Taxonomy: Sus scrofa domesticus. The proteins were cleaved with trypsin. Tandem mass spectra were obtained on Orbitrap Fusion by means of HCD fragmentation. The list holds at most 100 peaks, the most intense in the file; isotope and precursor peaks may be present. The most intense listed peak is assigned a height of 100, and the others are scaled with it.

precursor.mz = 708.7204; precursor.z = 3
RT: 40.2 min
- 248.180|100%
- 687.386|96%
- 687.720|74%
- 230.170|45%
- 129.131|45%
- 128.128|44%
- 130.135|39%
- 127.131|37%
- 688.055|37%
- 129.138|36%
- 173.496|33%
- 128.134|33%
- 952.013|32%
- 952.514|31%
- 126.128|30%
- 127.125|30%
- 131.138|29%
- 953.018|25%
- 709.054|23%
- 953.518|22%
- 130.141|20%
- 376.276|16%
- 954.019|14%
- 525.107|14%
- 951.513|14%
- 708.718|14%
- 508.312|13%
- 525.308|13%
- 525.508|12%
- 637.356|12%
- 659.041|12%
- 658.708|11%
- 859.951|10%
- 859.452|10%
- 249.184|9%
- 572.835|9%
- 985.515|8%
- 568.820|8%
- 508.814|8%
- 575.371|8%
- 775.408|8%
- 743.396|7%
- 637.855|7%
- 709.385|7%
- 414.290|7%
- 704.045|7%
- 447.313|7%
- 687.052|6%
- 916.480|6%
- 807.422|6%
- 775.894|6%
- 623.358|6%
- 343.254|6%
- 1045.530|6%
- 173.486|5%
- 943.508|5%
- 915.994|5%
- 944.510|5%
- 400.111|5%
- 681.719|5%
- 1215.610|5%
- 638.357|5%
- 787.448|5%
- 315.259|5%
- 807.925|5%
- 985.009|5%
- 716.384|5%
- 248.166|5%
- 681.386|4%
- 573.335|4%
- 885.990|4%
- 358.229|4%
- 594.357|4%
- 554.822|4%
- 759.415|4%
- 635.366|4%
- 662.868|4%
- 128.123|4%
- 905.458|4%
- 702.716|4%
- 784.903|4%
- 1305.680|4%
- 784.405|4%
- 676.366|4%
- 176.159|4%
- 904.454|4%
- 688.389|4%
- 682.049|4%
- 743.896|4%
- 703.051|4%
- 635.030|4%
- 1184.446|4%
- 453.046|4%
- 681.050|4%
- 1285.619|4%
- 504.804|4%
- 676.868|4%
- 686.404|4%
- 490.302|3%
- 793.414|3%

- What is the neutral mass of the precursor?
  2123.139 Da, from (m/z − 1.00728) × 3.

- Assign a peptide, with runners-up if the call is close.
    [TMT6plex]-LAEK[TMT6plex]DEEM[Oxidation]EQAK[TMT6plex] (very strong, 99%)

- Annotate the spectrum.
  376.276 y1 | 447.313 y2 | 575.371 y3 | 343.254 b1 | 414.290 b2 | 508.312 b5(2+) | 572.835 b6(2+) | 637.356 b7(2+) | 686.404 y4-H2O | 687.386 y4-NH3 | 787.448 y5-CH4SO | 1045.530 y7-CH4SO | 315.259 a1 | 702.716 precursor-H2O(3+) | 708.718 precursor(3+) | 230.170 whole tag | 126.128 reporter | 127.125 reporter | 127.131 reporter | 128.123 reporter | 128.128 reporter | 128.134 reporter | 129.131 reporter | 129.138 reporter | 130.135 reporter | 130.141 reporter | 131.138 reporter | 508.814 b5(2+) iso1 | 573.335 b6(2+) iso1 | 637.855 b7(2+) iso1 | 638.357 b7(2+) iso2 | 688.389 y4-NH3 iso1 | 703.051 precursor-H2O(3+) iso1 | 709.054 precursor(3+) iso1 | 709.385 precursor(3+) iso2

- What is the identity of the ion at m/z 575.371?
  Ion: y3. m/z: 575.371. Corresponds to the last 3 residues (QAK), charge 1+.